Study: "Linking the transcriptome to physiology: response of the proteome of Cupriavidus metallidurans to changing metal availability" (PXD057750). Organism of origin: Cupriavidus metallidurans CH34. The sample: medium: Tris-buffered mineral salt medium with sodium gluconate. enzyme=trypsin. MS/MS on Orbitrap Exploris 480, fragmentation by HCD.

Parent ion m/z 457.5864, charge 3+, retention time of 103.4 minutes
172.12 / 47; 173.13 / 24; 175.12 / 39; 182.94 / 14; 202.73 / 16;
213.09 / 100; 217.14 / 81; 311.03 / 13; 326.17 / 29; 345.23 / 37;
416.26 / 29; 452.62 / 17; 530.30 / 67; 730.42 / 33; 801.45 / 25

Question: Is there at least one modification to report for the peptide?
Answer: No, there is none to report.

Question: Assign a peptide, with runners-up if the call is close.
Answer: MLPDIASLNAAVR, 99%

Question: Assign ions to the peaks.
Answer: 175.12 -> y1 | 345.23 -> y3 | 416.26 -> y4 | 530.30 -> y5 | 730.42 -> y7 | 801.45 -> y8 | 217.14 -> a2 | 213.09 -> internal PD | 326.17 -> internal LPD

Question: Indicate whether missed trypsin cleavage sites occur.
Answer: No.